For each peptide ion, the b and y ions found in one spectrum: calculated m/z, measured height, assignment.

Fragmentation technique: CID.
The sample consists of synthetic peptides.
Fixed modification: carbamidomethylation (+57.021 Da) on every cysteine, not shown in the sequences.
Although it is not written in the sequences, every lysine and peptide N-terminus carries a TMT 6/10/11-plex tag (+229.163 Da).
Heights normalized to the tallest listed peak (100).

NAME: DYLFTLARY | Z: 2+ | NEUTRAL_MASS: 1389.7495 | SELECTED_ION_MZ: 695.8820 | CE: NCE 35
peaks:
1053.5818, 30 (b7) | 1046.5669, 62 (y8) | 982.5447, 28 (b6) | 883.5036, 29 (y7) |
869.4606, 49 (b5) | 770.4196, 34 (y6) | 768.4130, 40 (b4) | 623.3511, 18 (y5) |
621.3445, 49 (b3) | 605.3451, 100 (b8++) | 523.7871, 5 (y8++) | 522.3035, 10 (y4) |
508.2605, 28 (b2) | 442.2554, 1 (y7++) | 409.2194, 5 (y3) | 345.1971, 44 (b1) |
338.1823, 3 (y2)

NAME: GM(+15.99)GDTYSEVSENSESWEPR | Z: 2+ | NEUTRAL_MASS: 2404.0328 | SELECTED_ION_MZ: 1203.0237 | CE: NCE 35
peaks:
1799.7719, 100 (y15) | 1535.6609, 20 (y13) | 1319.5862, 40 (y11) | 1220.5178, 40 (y10) |
1185.5295, 40 (b9) | 1086.4611, 20 (b8) | 1004.4432, 40 (y8) | 674.3256, 40 (y5) |
606.2755, 40 (b4)

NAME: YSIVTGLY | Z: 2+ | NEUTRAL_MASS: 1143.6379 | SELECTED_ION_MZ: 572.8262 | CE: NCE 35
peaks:
963.5712, 27 (b7) | 850.4872, 100 (b6) | 793.4657, 16 (b5) | 692.4180, 31 (b4) |
593.3496, 6 (b3) | 552.3028, 23 (y5) | 453.2344, 22 (y4) | 393.2336, 2 (b1) |
352.1867, 8 (y3) | 295.1652, 6 (y2) | 182.0812, 11 (y1)

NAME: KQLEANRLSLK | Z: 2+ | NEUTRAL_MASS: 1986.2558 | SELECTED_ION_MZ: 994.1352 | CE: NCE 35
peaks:
1611.9946, 21 (b10) | 1498.9105, 8 (b9) | 1411.8785, 13 (b8) | 1400.8423, 35 (y10) |
1298.7944, 16 (b7) | 1272.7837, 29 (y9) | 1159.6996, 29 (y8) | 1142.6934, 19 (b6) |
1030.6571, 95 (y7) | 1028.6505, 11 (b5) | 959.6199, 24 (y6) | 957.6133, 100 (b4) |
845.5770, 15 (y5) | 828.5707, 39 (b3) | 806.5010, 48 (b10++) | 749.9589, 23 (b9++) |
715.4867, 40 (b2) | 706.4429, 8 (b8++) | 700.9248, 10 (y10++) | 689.4759, 18 (y4) |
649.9009, 19 (b7++) | 636.8955, 5 (y9++) | 587.4281, 45 (b1) | 576.3918, 16 (y3) |
571.8503, 6 (b6++) | 515.8322, 2 (y7++) | 489.3598, 15 (y2) | 376.2757, 37 (y1)

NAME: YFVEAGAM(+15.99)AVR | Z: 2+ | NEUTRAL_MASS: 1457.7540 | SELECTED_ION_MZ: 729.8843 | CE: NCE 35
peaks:
1284.6495, 38 (b10) | 1185.5812, 16 (b9) | 1114.5441, 20 (b8) | 1066.5350, 59 (y10) |
967.5087, 21 (b7) | 919.4666, 27 (y9) | 896.4716, 16 (b6) | 839.4501, 34 (b5) |
820.3982, 36 (y8) | 768.4130, 100 (b4) | 691.3556, 61 (y7) | 639.3704, 42 (b3) |
620.3185, 21 (y6) | 563.2970, 7 (y5) | 540.3019, 41 (b2) | 533.7711, 2 (y10++) |
492.2599, 3 (y4) | 460.2369, 5 (y9++) | 393.2336, 51 (b1) | 346.1814, 4 (y7++) |
345.2245, 27 (y3) | 310.6629, 2 (y6++) | 274.1874, 3 (y2)

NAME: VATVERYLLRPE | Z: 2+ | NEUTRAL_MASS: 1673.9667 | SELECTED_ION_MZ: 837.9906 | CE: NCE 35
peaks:
1430.8680, 1 (b10) | 1346.7427, 7 (y11) | 1275.7056, 15 (y10) | 1274.7670, 18 (b9) |
1174.6578, 3 (y9) | 1161.6830, 8 (b8) | 1075.5895, 3 (y8) | 1048.5989, 7 (b7) |
946.5469, 38 (y7) | 885.5355, 11 (b6) | 790.4457, 22 (y6) | 764.4641, 27 (b11++) |
729.4344, 53 (b5) | 715.9377, 100 (b10++) | 673.8750, 7 (y11++) | 637.8871, 25 (b9++) |
627.3824, 8 (y5) | 600.3918, 16 (b4) | 587.8326, 3 (y9++) | 581.3451, 10 (b8++) |
524.8030, 3 (b7++) | 514.2984, 4 (y4) | 501.3234, 16 (b3) | 473.7771, 7 (y7++) |
443.2714, 5 (b6++) | 401.2143, 5 (y3) | 400.2757, 15 (b2) | 329.2386, 19 (b1) |
245.1132, 3 (y2)

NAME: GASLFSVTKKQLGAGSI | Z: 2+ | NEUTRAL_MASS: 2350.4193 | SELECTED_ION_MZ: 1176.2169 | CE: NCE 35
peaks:
1994.2051, 4 (y15) | 1835.1357, 2 (b11) | 1794.0890, 14 (y13) | 1707.0771, 4 (b10) |
1647.0205, 30 (y12) | 1559.9885, 8 (y11) | 1460.9200, 34 (y10) | 1359.8724, 17 (y9) |
1349.8193, 15 (b9) | 1110.6696, 83 (b16++) | 1067.1536, 53 (b15++) | 1038.6428, 93 (b14++) |
1033.1248, 19 (y16++) | 1003.1243, 40 (b13++) | 1002.6145, 97 (y8) | 997.6061, 12 (y15++) |
992.5614, 18 (b8) | 974.6136, 100 (b12++) | 954.0901, 14 (y14++) | 918.0715, 96 (b11++) |
897.5481, 12 (y13++) | 891.5137, 28 (b7) | 854.0422, 55 (b10++) | 824.0139, 14 (y12++) |
792.4453, 21 (b6) | 780.4979, 6 (y11++) | 730.9637, 7 (y10++) | 705.4133, 31 (b5) |
680.4398, 1 (y9++) | 675.4133, 7 (b9++) | 645.3566, 1 (y7) | 558.3448, 23 (b4) |
517.2980, 1 (y6) | 445.2608, 14 (b3) | 358.2288, 3 (b2)

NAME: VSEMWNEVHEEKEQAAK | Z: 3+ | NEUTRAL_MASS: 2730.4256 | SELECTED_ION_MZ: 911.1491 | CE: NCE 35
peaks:
1956.9890, 1 (b12) | 1626.9215, 1 (y10) | 1599.7311, 10 (b11) | 1527.8531, 12 (y9) |
1470.6885, 9 (b10) | 1390.7942, 11 (y8) | 1341.6459, 10 (b9) | 1261.7516, 11 (y7) |
1204.5870, 37 (b8) | 1202.1044, 88 (y16++) | 1178.5858, 35 (b16++) | 1158.5884, 16 (y15++) |
1143.0673, 35 (b15++) | 1132.7090, 16 (y6) | 1107.5487, 36 (b14++) | 1105.5186, 38 (b7) |
1094.0670, 31 (y14++) | 1043.5194, 42 (b13++) | 1028.5469, 37 (y13++) | 978.9981, 19 (b12++) |
976.4760, 16 (b6) | 935.5071, 20 (y12++) | 878.4857, 100 (y11++) | 862.4330, 17 (b5) |
813.9644, 44 (y10++) | 800.3692, 14 (b11++) | 775.4511, 27 (y5) | 764.4302, 35 (y9++) |
735.8479, 14 (b10++) | 695.9008, 36 (y8++) | 676.3537, 20 (b4) | 671.3266, 7 (b9++) |
646.4086, 24 (y4) | 631.3795, 38 (y7++) | 566.8582, 30 (y6++) | 545.3132, 25 (b3) |
518.3500, 26 (y3) | 447.3128, 13 (y2) | 416.2707, 7 (b2) | 388.2292, 2 (y5++) |
376.2757, 24 (y1) | 329.2386, 10 (b1) | 323.7079, 1 (y4++)